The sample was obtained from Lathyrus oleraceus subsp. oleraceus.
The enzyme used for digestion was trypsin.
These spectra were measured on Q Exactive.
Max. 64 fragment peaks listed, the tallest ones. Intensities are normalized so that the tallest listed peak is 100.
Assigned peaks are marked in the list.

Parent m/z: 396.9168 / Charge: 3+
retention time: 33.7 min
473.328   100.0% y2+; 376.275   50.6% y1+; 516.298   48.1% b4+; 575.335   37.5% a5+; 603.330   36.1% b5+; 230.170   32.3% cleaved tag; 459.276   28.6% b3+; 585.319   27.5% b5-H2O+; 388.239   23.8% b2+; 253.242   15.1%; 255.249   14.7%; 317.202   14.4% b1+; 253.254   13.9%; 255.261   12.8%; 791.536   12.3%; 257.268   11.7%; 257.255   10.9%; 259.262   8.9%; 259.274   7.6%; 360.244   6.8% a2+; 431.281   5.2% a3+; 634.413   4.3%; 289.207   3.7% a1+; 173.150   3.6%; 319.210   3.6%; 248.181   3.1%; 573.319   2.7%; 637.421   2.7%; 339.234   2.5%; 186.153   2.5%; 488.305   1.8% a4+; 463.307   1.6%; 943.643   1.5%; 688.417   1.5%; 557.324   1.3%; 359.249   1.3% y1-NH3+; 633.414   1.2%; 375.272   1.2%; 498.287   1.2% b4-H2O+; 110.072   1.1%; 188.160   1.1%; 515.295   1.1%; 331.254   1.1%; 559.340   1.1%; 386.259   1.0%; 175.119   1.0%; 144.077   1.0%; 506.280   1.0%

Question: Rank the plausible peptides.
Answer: (tmt)-SAAGSIPK(tmt) - confident, 99%

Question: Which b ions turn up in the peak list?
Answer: b1, b2, b3, b4 and b5.

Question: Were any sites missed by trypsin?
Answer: The peptide contains none.

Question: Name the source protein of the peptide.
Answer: Non-specific lipid-transfer protein 1 (A0A161AT60, Pisum sativum), residues 81 to 88 (not unique: other genes encoding it, 2).